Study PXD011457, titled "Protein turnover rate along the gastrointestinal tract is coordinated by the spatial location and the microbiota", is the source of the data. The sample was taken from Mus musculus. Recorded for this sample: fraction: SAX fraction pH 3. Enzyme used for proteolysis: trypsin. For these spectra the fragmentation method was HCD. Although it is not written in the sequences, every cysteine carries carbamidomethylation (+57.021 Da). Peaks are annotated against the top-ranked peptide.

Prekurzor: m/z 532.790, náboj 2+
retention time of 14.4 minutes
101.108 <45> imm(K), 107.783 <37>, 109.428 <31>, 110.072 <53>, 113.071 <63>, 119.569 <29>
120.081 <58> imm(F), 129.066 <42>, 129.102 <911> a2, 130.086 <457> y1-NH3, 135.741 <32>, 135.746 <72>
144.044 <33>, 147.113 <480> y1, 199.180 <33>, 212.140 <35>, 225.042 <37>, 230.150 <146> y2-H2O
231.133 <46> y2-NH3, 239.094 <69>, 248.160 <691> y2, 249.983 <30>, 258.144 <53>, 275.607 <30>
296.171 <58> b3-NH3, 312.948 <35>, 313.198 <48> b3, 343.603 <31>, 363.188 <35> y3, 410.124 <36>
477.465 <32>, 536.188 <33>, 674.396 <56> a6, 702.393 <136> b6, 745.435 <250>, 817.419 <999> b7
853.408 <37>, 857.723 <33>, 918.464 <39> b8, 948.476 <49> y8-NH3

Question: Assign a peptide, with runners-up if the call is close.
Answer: VGRLFEDTK (fairly confident, 95%)

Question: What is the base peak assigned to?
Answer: The identity of the m/z 817.419 peak is b7: the first 7 residues (VGRLFED), charge 1+.

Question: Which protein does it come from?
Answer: Testin (Tes, P47226), residues 68 to 76.